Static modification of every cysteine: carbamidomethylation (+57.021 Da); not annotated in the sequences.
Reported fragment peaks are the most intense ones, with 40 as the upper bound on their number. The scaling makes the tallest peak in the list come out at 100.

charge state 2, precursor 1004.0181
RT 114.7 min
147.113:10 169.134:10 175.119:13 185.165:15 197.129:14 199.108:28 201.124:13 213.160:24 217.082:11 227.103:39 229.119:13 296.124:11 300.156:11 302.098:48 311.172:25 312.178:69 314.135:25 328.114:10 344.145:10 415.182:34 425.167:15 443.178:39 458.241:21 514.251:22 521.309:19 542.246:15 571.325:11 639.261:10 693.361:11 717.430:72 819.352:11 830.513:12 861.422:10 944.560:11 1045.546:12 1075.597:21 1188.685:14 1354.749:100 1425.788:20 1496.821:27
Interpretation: PESEVNYIMNLPVNFLK, 0.99
Modified residues: none
Elemental formula: C92H143N21O27S
Error: +1.7 ppm
Cleavages seen: 11 of 16
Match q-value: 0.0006
Source protein: Isoprenyl transferase (uppS, P60476)
Organism: Staphylococcus aureus
Order taken from the database: P1-E2, N6-Y7, P12-V13, N14-L16
Fragment matches: y1 147.11 | a2 199.11 | b2 227.10 | b3-18 296.12 | PVN internal 311.17 | b3 314.14 | a4 415.18 | b4-18 425.17 | b4 443.18 | PVNF internal 458.24 | a5 514.25 | y4 521.31 | b5 542.25 | PVNFL internal 571.33 | b6-17 639.26 | y6 717.43 | b7 819.35 | y7 830.51 | y8 944.56 | y9 1075.60 | y10 1188.69

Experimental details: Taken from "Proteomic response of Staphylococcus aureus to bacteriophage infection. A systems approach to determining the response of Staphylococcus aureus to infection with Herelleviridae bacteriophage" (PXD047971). Material from Staphylococcus aureus was analysed. Experimental condition: strain: SA191REV (sequence type 239); material: cells; medium: LB. The proteins had been digested by trypsin. The mass spectrometer was Q Exactive HF.